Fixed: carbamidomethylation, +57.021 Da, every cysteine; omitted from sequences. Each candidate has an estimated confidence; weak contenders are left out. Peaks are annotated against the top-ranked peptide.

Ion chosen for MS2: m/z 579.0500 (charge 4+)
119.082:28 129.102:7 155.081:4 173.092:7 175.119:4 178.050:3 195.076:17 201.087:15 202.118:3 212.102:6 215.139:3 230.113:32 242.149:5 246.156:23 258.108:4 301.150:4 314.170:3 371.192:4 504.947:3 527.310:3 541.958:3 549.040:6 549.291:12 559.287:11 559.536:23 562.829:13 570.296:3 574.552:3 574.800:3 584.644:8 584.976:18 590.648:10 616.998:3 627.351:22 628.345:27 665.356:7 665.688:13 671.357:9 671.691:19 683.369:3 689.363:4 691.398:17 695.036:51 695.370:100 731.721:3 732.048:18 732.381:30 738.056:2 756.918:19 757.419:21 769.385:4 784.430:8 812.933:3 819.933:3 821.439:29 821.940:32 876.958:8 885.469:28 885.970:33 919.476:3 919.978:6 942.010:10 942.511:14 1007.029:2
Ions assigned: y1 at 175.119, y2 at 246.156, y7 at 784.430, y9(2+) at 527.310, y10(2+) at 562.829, y11(2+) at 627.351, y12(2+) at 691.398, y13(2+) at 756.918, y13(3+) at 504.947, y14(2+) at 821.439, y16(2+) at 942.511, y17(2+) at 1007.029, y17(3+) at 671.691, y18(3+) at 695.370, y19(3+) at 738.056, b2 at 230.113, b3 at 301.150, y14-NH3(2+) at 812.933, y15-H2O(2+) at 876.958, b2-H2O at 212.102, a2 at 202.118, parent-H2O(4+) at 574.552, parent-NH3(4+) at 574.800, int AE-CO at 173.092, int AE at 201.087, int LQ at 242.149, int AEI at 314.170, y13(2+) isotope at 757.419, y14(2+) isotope at 821.940
Hits:
- TQAEIQ[Deamidated]EMKEALRPLQAEAR - 0.70
- TQAEIQEMKEALRPLQAEAR picked at isotope +1 - 0.30
The extra dalton could be deamidation or an isotope peak.
Protein match: Syncoilin (SYNC, Q9H7C4)
Location: 364-383
Measured neutral mass: 2312.171 Da

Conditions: Species of origin: Homo sapiens. Proteolytic enzyme: trypsin. The fragments were produced by HCD.